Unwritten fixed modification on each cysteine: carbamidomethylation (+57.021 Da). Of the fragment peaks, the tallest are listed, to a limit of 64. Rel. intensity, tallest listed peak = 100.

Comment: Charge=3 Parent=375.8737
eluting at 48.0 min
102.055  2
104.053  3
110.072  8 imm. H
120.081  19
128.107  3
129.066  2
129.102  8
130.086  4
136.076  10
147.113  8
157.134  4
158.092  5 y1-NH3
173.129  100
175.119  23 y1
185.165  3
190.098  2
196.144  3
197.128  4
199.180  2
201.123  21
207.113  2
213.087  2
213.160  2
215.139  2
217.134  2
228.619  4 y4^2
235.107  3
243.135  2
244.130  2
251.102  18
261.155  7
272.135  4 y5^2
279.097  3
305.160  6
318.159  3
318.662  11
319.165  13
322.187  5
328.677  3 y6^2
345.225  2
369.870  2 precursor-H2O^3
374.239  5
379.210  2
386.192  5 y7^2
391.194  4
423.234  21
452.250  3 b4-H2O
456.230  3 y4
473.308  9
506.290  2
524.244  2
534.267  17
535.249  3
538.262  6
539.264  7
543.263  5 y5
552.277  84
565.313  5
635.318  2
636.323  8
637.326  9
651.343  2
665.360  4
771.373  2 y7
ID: QIIDISHGSR (probable, 90%)
Modifications: none
Precursor mass error: +4.8 ppm
Share of listed intensity explained: 12%
Cleavages seen: 5 of 9

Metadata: Protein cleavage by trypsin. Ions fragmented via HCD.